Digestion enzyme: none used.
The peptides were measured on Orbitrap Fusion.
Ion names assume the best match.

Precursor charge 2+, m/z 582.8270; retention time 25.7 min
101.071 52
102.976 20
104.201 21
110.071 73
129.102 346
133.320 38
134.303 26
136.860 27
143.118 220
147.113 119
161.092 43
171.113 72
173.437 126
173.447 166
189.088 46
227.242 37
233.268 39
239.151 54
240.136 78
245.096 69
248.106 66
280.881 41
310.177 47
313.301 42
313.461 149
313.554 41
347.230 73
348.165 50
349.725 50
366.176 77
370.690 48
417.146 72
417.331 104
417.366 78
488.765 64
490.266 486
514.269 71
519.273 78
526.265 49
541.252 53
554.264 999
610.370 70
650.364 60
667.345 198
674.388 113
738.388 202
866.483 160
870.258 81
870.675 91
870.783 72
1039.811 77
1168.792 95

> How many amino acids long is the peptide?
It contains 10 residues.

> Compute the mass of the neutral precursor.
In daltons, 1163.639, from (m/z − 1.00728) × 2.

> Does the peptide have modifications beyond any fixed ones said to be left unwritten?
Yes, it bears oxidation on M8.

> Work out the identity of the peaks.
147.113 y1 +K, 310.177 y2 +Y, 554.264 y4 +PM[Oxidation], 667.345 y5 +I, 738.388 y6 +A, 866.483 y7 +K, 171.113 b2 +AV, 129.102 y1-H2O, 490.266 y4-CH4SO, 674.388 y6-CH4SO, 143.118 a2, 101.071 immonium Q

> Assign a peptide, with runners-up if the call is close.
AVQKAIPM[Oxidation]YK
Certainty: 99%

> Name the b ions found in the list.
b2.

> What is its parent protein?
V-type proton ATPase subunit E 1 (ATP6V1E1, P36543), residues 147 to 156.

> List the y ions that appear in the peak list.
y1, y2, y4, y5, y6 and y7.